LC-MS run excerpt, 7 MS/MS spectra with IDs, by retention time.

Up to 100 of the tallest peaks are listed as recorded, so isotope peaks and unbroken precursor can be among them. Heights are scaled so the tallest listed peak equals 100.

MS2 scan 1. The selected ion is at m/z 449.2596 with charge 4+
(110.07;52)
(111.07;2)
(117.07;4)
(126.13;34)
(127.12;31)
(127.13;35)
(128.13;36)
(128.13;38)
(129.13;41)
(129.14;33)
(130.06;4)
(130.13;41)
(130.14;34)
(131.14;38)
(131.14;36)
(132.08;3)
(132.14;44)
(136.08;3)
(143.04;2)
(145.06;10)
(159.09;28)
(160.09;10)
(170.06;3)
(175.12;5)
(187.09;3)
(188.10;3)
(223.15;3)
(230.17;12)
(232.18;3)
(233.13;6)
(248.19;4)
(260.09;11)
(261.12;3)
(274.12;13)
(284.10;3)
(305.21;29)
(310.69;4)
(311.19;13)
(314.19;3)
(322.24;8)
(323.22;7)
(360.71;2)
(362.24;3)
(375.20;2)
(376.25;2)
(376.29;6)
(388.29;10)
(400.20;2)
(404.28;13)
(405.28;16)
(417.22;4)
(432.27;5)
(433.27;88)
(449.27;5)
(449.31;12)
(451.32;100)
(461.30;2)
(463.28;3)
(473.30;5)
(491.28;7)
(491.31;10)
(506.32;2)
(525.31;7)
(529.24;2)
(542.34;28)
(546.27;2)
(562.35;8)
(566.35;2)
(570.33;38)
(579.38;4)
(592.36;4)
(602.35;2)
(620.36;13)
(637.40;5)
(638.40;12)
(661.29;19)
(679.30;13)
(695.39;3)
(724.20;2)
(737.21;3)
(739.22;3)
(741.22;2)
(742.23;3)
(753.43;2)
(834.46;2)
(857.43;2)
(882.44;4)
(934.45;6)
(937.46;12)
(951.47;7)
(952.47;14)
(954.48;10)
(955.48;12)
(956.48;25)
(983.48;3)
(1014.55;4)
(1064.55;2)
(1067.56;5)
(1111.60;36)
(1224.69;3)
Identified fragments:
y1 +K(+304.21) 451.32
y2 +D 566.35
y3 +E 695.39
y5 +YR 1014.55
y6 +P 1111.60
y7 +I 1224.69
b1 +(+304.21)-Q 433.27
b2 +H 570.33
y4-17 834.46
a1 405.28
a2 542.34
PY-28 internal 233.13
PY internal 261.12
PYR internal 417.22
PYRE internal 546.27
PYRED internal 661.29
imm(H) 110.07
imm(Y) 136.08
tag ion 305.21
tag reporter 126.13
tag reporter 127.12
tag reporter 127.13
tag reporter 128.13
tag reporter 128.13
tag reporter 129.13
tag reporter 129.14
tag reporter 130.13
tag reporter 130.14
tag reporter 131.14
tag reporter 131.14
tag reporter 132.14
imm(H) iso1 111.07
Proposed sequence: (+304.21)-QHIPYREDK(+304.21), 0.99

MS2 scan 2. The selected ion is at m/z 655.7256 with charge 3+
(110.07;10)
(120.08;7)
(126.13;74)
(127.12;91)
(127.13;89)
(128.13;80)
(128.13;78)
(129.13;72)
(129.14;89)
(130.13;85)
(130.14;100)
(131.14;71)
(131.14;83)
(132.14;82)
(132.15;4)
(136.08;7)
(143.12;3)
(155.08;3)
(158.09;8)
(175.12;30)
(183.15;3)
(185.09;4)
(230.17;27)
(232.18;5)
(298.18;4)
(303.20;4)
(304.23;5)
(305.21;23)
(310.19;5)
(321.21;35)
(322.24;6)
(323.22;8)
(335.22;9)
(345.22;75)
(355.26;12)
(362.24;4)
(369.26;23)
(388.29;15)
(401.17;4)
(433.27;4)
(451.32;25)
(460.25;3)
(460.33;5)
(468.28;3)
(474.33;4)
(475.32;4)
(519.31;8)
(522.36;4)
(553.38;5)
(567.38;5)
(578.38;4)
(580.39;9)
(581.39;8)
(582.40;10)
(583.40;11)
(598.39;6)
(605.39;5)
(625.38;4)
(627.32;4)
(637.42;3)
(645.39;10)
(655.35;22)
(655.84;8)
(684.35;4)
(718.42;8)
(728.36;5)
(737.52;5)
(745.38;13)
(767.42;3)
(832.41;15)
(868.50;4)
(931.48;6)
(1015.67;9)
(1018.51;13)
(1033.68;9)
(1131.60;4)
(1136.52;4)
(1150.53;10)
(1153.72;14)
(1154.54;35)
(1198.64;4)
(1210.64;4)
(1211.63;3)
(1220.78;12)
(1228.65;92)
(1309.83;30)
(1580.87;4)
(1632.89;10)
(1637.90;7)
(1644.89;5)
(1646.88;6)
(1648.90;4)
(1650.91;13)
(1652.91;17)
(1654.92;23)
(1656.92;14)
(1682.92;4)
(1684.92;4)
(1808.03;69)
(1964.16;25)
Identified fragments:
y1 +R 175.12
y3 +GL 345.22
y4 +D 460.25
y7 +PST 745.38
y8 +S 832.41
y9 +V 931.48
y10 +S 1018.51
y11 +L 1131.60
y12 +P 1228.65
b1 +(+304.21)-K(+304.21) 737.52
b1^2 369.26
b3^2 +PL 474.33
b5^2 +SV 567.38
b6 +S 1220.78
y1-17 158.09
y7-17 728.36
y12-18 1210.64
PLS internal 298.18
PSTD internal 401.17
tag ion 305.21
tag reporter 126.13
tag reporter 127.12
tag reporter 127.13
tag reporter 128.13
tag reporter 128.13
tag reporter 129.13
tag reporter 129.14
tag reporter 130.13
tag reporter 130.14
tag reporter 131.14
tag reporter 131.14
tag reporter 132.14
tag reporter 132.15
Proposed sequence: (+304.21)-K(+304.21)PLSVSPSTDGLR, 0.99

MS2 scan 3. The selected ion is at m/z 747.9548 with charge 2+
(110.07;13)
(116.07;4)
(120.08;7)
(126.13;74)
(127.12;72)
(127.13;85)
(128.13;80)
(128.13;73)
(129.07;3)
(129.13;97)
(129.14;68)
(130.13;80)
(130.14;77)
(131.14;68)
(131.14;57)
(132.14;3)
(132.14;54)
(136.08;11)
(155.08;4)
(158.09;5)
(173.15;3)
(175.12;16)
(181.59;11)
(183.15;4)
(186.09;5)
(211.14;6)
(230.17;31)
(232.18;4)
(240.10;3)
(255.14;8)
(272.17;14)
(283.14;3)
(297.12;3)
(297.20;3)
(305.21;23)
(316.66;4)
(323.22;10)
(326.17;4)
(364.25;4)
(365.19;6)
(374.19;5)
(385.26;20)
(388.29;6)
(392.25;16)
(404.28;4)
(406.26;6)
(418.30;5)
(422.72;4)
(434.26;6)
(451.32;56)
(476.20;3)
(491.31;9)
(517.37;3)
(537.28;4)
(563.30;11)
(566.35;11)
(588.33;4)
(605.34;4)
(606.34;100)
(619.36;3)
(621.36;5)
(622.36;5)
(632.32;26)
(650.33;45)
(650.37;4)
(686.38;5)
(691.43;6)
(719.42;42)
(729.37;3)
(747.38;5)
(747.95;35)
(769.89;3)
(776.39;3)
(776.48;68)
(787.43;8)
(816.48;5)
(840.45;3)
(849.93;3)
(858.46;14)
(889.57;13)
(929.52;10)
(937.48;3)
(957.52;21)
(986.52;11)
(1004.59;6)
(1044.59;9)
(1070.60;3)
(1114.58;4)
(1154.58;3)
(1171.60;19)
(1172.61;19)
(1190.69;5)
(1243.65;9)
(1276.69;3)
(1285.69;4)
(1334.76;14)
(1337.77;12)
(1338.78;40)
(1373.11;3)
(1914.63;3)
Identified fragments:
y1 +K(+304.21) 451.32
y2 +D 566.35
y4 +PL 776.48
y5 +L 889.57
b1 +(+304.21)-T 406.26
b3 +AE 606.34
b4 +L 719.42
b5 +P 816.48
b7 +LD 1044.59
b3-18 588.33
a4 691.43
parent^2 747.95
PLD internal 326.17
tag ion 305.21
tag reporter 126.13
tag reporter 127.12
tag reporter 127.13
tag reporter 128.13
tag reporter 128.13
tag reporter 129.13
tag reporter 129.14
tag reporter 130.13
tag reporter 130.14
tag reporter 131.14
tag reporter 131.14
tag reporter 132.14
tag reporter 132.14
Proposed sequence: (+304.21)-TAELPLDK(+304.21), 0.98
Probably mixed in: (+304.21)-EESPPLIGQQATVSDIPR [z=3] - y1 175.12, y2 272.17, y3 385.26, b2 563.30, b3 650.33, y6 686.38, b4 747.38, y7 787.43, y8 858.46, b6 957.52, y9 986.52, b7 1070.60, y10 1114.58, y11 1171.60

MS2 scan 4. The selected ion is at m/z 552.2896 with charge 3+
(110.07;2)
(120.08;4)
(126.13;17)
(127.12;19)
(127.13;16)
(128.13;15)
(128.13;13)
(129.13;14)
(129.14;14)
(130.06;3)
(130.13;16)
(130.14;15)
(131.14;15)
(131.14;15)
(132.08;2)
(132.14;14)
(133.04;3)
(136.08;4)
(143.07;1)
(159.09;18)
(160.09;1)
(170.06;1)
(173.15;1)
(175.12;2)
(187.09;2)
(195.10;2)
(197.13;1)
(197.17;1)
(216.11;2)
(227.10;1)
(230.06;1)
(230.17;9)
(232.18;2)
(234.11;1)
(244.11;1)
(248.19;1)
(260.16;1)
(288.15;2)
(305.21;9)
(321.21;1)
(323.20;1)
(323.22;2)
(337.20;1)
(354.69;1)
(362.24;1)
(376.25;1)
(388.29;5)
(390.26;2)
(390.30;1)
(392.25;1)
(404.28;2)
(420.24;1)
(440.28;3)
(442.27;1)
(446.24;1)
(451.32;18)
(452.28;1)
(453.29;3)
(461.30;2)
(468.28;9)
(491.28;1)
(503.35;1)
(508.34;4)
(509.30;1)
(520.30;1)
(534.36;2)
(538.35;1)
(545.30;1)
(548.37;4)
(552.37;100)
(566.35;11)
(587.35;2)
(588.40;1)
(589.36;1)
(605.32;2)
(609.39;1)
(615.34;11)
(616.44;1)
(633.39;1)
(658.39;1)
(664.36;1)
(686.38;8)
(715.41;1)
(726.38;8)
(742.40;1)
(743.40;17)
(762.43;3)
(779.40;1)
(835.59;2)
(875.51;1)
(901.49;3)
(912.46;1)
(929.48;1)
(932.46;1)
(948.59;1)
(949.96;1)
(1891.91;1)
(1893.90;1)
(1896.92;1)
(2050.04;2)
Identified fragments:
y1 +K(+304.21) 451.32
y2 +D 566.35
y3 +C(+57.02) 726.38
y4 +W 912.46
b1 +(+304.21)-Y 468.28
b2 +F 615.34
b3 +A 686.38
b4 +G 743.40
b5 +W 929.48
y3-18^2 354.69
a1 440.28
a2 587.35
a3 658.39
a4 715.41
a5 901.49
GW-28 internal 216.11
GW internal 244.11
imm(F) 120.08
imm(C(cam)) 133.04
imm(Y) 136.08
imm(W) 159.09
tag ion 305.21
tag reporter 126.13
tag reporter 127.12
tag reporter 127.13
tag reporter 128.13
tag reporter 128.13
tag reporter 129.13
tag reporter 129.14
tag reporter 130.13
tag reporter 130.14
tag reporter 131.14
tag reporter 131.14
tag reporter 132.14
imm(W) iso1 160.09
Proposed sequence: (+304.21)-YFAGWC(+57.02)DK(+304.21), 0.99

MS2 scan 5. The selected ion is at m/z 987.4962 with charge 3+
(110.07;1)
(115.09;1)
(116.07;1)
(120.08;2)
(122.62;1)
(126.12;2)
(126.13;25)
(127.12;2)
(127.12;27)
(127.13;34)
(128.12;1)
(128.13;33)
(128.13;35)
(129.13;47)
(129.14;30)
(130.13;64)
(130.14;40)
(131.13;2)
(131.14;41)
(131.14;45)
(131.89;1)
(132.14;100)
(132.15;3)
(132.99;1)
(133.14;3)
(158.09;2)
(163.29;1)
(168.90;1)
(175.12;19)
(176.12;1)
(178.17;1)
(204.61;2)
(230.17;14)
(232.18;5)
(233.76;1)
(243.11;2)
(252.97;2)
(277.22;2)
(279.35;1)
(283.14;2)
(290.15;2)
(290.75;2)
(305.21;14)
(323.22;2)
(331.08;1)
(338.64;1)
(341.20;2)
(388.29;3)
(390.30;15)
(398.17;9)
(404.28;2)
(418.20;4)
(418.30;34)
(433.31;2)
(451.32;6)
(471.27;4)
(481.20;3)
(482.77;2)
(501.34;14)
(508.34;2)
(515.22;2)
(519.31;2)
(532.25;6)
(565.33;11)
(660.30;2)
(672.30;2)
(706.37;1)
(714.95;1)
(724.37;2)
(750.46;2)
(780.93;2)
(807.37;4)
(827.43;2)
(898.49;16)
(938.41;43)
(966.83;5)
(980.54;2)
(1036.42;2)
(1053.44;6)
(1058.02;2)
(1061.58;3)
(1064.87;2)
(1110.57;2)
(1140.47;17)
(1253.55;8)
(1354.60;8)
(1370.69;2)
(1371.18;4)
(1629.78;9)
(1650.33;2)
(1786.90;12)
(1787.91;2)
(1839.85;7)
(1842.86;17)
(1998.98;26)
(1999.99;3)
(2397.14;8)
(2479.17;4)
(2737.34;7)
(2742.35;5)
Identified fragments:
y1 +R 175.12
y2 +D 290.15
y3 +Q 418.20
y4 +N 532.25
y5 +Q 660.30
y6 +F 807.37
y7 +M 938.41
y8 +D 1053.44
y9 +S 1140.47
y10 +I 1253.55
y11 +T 1354.60
y12 +K(+304.21) 1786.90
y14 +PD 1998.98
b1 +(+304.21)-L 418.30
b2 +M(+15.99) 565.33
y1-17 158.09
y4-17 515.22
y8-17 1036.42
y19-64 2479.17
b2-64 501.34
b6-64 898.49
b8-64 1110.57
a1 390.30
QN internal 243.11
PGQ internal 283.14
PGQD internal 398.17
imm(F) 120.08
tag ion 305.21
tag reporter 126.12
tag reporter 126.13
tag reporter 127.12
tag reporter 127.12
tag reporter 127.13
tag reporter 128.12
tag reporter 128.13
tag reporter 128.13
tag reporter 129.13
tag reporter 129.14
tag reporter 130.13
tag reporter 130.14
tag reporter 131.13
tag reporter 131.14
tag reporter 131.14
tag reporter 132.14
tag reporter 132.15
tag reporter 133.14
y1 iso1 176.12
y12 iso1 1787.91
y14 iso1 1999.99
Proposed sequence: (+304.21)-LM(+15.99)PGQDPDK(+304.21)TISDMFQNQDR, 0.99

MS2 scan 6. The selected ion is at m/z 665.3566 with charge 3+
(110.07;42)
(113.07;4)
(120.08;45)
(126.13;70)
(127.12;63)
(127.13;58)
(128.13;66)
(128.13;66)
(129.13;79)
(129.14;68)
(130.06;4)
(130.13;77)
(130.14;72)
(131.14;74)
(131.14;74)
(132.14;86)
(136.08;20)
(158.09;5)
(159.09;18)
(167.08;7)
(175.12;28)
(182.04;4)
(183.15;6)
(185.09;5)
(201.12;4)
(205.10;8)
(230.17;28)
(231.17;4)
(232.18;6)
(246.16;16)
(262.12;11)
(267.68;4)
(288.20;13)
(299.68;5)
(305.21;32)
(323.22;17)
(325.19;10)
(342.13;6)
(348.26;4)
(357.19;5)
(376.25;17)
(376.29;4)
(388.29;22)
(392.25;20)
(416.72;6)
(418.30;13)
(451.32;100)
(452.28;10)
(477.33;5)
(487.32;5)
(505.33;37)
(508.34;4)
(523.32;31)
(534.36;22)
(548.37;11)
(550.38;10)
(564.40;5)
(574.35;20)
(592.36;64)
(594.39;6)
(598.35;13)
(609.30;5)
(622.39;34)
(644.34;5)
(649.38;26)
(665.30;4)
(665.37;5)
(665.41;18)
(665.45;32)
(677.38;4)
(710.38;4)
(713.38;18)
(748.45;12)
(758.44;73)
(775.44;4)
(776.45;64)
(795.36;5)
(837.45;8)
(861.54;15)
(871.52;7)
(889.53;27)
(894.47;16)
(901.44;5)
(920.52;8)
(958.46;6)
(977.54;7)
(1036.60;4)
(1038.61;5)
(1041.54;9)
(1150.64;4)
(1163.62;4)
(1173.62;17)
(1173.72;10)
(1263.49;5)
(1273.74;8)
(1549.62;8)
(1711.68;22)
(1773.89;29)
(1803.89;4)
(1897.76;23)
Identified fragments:
y1 +K(+304.21) 451.32
y2 +M(+15.99) 598.35
y2^2 299.68
y3 +D 713.38
y3^2 357.19
y5 +GM 901.44
y6 +G 958.46
b1 +(+304.21)-S 392.25
b2 +I 505.33
b3 +S 592.36
b5 +PS 776.45
b6 +I 889.53
b7 +F 1036.60
b9 +GG 1150.64
y2-64 534.36
y2-64^2 267.68
y3-64 649.38
y3-64^2 325.19
y5-64 837.45
y6-64 894.47
y7-64 1041.54
b2-18 487.32
b3-18 574.35
b5-18 758.44
b6-18 871.52
a2 477.33
a5 748.45
a6 861.54
FGG internal 262.12
imm(F) 120.08
tag ion 305.21
tag reporter 126.13
tag reporter 127.12
tag reporter 127.13
tag reporter 128.13
tag reporter 128.13
tag reporter 129.13
tag reporter 129.14
tag reporter 130.13
tag reporter 130.14
tag reporter 131.14
tag reporter 131.14
tag reporter 132.14
Proposed sequence: (+304.21)-SISPSIFGGMDM(+15.99)K(+304.21), 0.99

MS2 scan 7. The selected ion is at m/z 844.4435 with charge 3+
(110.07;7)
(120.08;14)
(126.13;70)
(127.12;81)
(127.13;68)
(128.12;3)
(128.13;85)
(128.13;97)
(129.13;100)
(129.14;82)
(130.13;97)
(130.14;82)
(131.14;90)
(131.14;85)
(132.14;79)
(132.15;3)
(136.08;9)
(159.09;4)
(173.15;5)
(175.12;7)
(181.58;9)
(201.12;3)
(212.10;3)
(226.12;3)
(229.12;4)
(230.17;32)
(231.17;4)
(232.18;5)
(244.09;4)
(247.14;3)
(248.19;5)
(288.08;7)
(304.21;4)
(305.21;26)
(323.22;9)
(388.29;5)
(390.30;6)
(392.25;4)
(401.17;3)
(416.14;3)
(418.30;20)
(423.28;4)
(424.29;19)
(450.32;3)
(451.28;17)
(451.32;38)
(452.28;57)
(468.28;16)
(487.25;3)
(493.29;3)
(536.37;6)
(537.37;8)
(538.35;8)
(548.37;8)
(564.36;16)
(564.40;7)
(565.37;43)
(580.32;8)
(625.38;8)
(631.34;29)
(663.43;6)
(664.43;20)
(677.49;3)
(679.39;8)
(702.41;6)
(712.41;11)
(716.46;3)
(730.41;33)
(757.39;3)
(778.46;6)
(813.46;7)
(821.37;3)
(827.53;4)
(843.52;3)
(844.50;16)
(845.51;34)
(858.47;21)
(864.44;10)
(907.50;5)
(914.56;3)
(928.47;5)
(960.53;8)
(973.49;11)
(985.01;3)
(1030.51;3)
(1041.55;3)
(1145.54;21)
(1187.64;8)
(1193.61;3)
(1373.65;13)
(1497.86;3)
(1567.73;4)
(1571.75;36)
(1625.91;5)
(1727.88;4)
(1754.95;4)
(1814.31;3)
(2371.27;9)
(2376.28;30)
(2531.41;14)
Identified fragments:
y1 +K(+304.21) 451.32
y2 +S 538.35
y3 +S 625.38
y4 +S 712.41
y5 +T 813.46
y6 +F 960.53
b1 +(+304.21)-Y 468.28
b2 +Y 631.34
b3 +V 730.41
b4 +Q 858.47
b5 +D 973.49
b6 +G 1030.51
b7 +D 1145.54
b9 +LD 1373.65
a3 702.41
DGD internal 288.08
DGDL internal 401.17
QDGD internal 416.14
imm(F) 120.08
imm(Y) 136.08
tag ion 305.21
tag reporter 126.13
tag reporter 127.12
tag reporter 127.13
tag reporter 128.12
tag reporter 128.13
tag reporter 128.13
tag reporter 129.13
tag reporter 129.14
tag reporter 130.13
tag reporter 130.14
tag reporter 131.14
tag reporter 131.14
tag reporter 132.14
tag reporter 132.15
Proposed sequence: (+304.21)-YYVQDGDLDVVFTSSSK(+304.21), 0.99

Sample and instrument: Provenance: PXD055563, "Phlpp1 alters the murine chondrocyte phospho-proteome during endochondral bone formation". The sample comes from Mus musculus. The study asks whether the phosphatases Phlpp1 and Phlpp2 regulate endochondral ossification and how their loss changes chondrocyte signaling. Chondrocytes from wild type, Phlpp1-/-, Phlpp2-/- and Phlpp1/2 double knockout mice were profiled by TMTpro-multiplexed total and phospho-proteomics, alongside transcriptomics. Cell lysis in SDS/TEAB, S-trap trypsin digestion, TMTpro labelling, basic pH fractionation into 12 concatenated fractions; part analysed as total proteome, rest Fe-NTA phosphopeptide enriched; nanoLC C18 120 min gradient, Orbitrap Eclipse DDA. Peptides were produced with trypsin as the protease.